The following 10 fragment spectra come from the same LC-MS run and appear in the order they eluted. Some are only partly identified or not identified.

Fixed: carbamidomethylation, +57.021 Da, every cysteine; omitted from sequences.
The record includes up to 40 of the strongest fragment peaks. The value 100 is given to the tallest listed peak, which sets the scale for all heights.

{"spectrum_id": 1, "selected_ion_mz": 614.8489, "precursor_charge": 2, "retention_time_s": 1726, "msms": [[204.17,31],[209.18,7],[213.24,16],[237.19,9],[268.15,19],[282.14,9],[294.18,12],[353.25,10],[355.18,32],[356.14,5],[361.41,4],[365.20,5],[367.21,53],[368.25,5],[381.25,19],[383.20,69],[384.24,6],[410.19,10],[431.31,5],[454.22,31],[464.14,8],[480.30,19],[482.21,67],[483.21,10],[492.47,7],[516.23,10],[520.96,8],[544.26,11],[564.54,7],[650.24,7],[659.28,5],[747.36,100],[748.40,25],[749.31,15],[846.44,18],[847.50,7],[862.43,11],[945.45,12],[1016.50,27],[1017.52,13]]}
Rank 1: VIAGGGDTQLAVK
Chance of being right: 0.90
Lower-ranked matches: none found
Formula: C53H93N15O18 | Calculated mass: 1227.6823 Da | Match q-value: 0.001
Fragment annotation: {"y6": 659.28, "y10": 945.45, "y11": 1016.50, "b2": 213.24, "y11 iso1": 1017.52}

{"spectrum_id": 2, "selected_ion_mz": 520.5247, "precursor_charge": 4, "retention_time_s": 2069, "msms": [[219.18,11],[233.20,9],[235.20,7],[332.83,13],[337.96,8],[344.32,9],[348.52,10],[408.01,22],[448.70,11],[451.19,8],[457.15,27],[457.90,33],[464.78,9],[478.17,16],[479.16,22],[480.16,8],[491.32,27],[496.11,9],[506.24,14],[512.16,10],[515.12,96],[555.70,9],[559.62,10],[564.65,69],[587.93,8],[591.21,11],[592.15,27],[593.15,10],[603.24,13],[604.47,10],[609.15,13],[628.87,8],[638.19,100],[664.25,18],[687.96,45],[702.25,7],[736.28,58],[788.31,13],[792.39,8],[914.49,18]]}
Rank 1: QETHLPVFVDVTHSTGRR
Chance of being right: 0.90
Lower-ranked matches: none found
Formula: C90H143N29O28 | Calculated mass: 2078.0657 Da | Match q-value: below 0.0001
Fragment annotation: {"y7++": 408.01, "y9++": 515.12, "y10++": 564.65, "y11++": 638.19, "y13++": 736.28, "y13+++": 491.32, "y14++": 792.39, "b4": 496.11, "b5": 609.15, "b4-H2O": 478.17, "b4-NH3": 479.16, "b5-H2O": 591.21, "b7-NH3": 788.31, "b4-NH3 iso1": 480.16}

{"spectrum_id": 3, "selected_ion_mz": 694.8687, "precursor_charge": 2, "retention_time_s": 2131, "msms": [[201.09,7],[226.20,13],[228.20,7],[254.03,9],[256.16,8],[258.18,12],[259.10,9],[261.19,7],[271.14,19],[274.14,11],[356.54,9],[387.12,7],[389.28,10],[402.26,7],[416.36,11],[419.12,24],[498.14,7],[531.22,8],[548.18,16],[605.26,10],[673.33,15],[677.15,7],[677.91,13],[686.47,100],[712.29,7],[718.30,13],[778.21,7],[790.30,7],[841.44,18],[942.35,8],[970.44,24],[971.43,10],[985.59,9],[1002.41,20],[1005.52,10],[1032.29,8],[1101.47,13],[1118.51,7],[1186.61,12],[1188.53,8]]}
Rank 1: RNINLTEEMLR
Chance of being right: 0.99
Lower-ranked matches: none found
Formula: C57H101N19O19S | Calculated mass: 1387.7242 Da | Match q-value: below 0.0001
Fragment annotation: {"y3": 419.12, "y4": 548.18, "y5": 677.15, "y6": 778.21, "y8": 1005.52, "y9": 1118.51, "b2": 271.14, "b4": 498.14, "b6": 712.29, "b7": 841.44, "b8": 970.44, "b9": 1101.47, "y3-NH3": 402.26, "y4-NH3": 531.22, "b2-NH3": 254.03, "a10": 1186.61, "b8 iso1": 971.43}

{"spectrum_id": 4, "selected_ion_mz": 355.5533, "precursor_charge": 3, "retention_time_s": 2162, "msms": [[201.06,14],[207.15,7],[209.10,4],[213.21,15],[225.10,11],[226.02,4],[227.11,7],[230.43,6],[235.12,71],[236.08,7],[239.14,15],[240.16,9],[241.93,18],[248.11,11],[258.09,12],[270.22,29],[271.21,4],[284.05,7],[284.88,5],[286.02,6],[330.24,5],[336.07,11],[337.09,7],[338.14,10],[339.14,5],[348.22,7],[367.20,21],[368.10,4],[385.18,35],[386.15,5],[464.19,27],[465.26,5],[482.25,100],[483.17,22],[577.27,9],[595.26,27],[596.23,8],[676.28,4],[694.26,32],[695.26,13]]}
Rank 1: SLGLVLPHTK
Chance of being right: 0.99
Lower-ranked matches: none found
Formula: C49H85N13O13 | Calculated mass: 1063.6390 Da | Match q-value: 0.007
Fragment annotation: {"y2": 248.11, "y3": 385.18, "y4": 482.25, "y5": 595.26, "y6": 694.26, "b2": 201.06, "b3": 258.09, "y3-H2O": 367.20, "y4-H2O": 464.19, "y5-H2O": 577.27, "y3-H2O iso1": 368.10, "y3 iso1": 386.15, "y4 iso1": 483.17, "y5 iso1": 596.23, "y6 iso1": 695.26}

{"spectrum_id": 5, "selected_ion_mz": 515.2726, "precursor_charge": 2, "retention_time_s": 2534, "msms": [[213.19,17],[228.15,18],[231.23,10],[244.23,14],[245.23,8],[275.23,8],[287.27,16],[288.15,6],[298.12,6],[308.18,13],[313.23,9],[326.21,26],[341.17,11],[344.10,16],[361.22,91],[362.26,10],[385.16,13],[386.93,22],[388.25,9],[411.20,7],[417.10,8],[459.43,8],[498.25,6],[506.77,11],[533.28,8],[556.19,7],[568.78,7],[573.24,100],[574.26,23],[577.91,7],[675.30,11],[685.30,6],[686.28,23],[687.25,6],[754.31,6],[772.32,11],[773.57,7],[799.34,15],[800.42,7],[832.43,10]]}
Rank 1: ETIIPDWR
Chance of being right: 0.99
Lower-ranked matches: none found
Formula: C47H72N12O14 | Calculated mass: 1028.5291 Da | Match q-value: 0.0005
Fragment annotation: {"y2": 361.22, "y4": 573.24, "y4++": 287.27, "y5": 686.28, "y6": 799.34, "b3": 344.10, "y4-NH3": 556.19, "b3-H2O": 326.21, "y2 iso1": 362.26, "y4 iso1": 574.26, "y5 iso1": 687.25, "y6 iso1": 800.42}

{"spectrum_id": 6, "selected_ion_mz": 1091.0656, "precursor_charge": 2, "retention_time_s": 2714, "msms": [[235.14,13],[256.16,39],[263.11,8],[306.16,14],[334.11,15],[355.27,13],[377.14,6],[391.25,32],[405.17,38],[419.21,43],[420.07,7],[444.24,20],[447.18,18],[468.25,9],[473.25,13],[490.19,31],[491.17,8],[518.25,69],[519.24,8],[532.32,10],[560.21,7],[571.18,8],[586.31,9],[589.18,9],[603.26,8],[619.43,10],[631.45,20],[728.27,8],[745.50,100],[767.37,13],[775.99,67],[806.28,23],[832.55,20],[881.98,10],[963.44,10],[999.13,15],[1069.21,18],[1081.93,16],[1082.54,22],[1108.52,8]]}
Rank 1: LAAYVIPSEETFDTAELRR
Chance of being right: 0.99
Lower-ranked matches: none found
Formula: C97H153N25O32 | Calculated mass: 2180.1113 Da | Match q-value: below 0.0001
Fragment annotation: {"y3": 444.24, "y6": 745.50, "y9": 1108.52, "y10++": 619.43, "y13++": 775.99, "y14++": 832.55, "y15++": 881.98, "y16++": 963.44, "y17++": 999.13, "b3": 256.16, "b4": 419.21, "b5": 518.25, "b6": 631.45, "b7": 728.27, "a4": 391.25, "prec-H2O++": 1081.93, "b4 iso1": 420.07, "b5 iso1": 519.24}

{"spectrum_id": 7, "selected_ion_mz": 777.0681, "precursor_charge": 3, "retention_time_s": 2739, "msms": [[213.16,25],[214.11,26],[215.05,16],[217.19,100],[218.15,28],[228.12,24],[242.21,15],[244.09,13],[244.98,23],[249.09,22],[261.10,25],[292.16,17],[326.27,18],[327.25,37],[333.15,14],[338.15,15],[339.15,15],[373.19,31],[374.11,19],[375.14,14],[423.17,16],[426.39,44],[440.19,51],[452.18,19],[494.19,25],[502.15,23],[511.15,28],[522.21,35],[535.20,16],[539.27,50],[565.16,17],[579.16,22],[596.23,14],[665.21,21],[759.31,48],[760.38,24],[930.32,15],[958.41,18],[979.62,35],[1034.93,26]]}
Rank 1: MIQVEENEHIQTLVYQLNK
Chance of being right: 0.90
Lower-ranked matches: none found
Formula: C102H165N27O33S | Calculated mass: 2328.1784 Da | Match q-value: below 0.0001
Fragment annotation: {"y2": 261.10, "y3": 374.11, "y4": 502.15, "y5": 665.21, "y5++": 333.15, "b2": 244.98, "b3": 373.19, "b17++": 1034.93}

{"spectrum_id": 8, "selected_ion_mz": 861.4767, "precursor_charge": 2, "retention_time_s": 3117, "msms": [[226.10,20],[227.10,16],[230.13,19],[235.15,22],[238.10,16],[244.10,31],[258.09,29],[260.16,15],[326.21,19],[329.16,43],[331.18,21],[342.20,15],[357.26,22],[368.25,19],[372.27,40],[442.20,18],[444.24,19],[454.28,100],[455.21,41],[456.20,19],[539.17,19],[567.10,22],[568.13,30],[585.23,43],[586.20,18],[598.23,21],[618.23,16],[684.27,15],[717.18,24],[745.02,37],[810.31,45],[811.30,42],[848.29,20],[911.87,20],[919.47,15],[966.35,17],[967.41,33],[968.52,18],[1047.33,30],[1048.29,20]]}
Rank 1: AIAGMVNVGVPGAPMLPK
Chance of being right: 0.90
Lower-ranked matches: none found
Formula: C77H132N20O20S2 | Calculated mass: 1720.9368 Da | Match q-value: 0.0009
Fragment annotation: {"y2": 244.10, "y3": 357.26, "y5": 585.23, "y8": 810.31, "y10": 966.35, "b5": 444.24, "y2-H2O": 226.10, "b3-H2O": 238.10, "y5 iso1": 586.20}

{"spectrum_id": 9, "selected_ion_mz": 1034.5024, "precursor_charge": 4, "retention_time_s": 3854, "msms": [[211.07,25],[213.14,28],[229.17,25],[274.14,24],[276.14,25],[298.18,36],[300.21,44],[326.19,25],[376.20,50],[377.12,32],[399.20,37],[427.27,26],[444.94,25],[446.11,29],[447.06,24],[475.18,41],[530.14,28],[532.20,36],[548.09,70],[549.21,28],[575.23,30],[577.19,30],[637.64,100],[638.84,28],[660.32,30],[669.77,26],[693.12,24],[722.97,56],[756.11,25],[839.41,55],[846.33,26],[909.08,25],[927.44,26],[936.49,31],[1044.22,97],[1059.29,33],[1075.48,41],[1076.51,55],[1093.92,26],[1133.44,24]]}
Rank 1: VLYVNNENEPTSFDPPIGFNNVSWQPLNNIM[Oxidation]EGLTR
Chance of being right: 0.90
Lower-ranked matches: none found
Formula: C184H276N48O59S | Calculated mass: 4133.9793 Da | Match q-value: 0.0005
Fragment annotation: {"y2": 276.14, "y4": 446.11, "y5": 575.23, "y9++": 532.20, "b2": 213.14, "b3": 376.20, "b9": 1075.48, "b16++": 909.08, "b4 or y8++": 475.18}

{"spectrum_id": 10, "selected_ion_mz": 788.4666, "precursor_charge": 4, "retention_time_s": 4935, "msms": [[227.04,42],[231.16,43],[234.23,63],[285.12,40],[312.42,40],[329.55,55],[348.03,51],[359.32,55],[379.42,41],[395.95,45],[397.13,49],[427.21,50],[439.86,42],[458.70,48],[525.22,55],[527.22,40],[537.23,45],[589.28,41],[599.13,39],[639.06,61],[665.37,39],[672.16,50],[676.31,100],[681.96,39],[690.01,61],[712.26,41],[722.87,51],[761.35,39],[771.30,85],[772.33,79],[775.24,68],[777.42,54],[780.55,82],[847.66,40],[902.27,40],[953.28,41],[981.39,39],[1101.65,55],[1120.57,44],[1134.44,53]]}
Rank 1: LRPILMTAIATIGALIPLALGFEGGSQVISK
Chance of being right: 0.60
Lower-ranked matches: none found
Fragment annotation: {"y2": 234.23, "y8": 775.24}

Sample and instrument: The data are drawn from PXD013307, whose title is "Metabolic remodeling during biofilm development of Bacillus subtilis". Species: Bacillus subtilis subsp. subtilis NCIB 3610 = ATCC 6051 = DSM 10. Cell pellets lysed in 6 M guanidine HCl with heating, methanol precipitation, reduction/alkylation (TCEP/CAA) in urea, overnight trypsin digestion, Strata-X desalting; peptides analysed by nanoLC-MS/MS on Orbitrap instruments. Peptides were produced with trypsin as the protease. Frag. method: HCD. Low-resolution MS/MS; allow 0.5 m/z on fragment masses.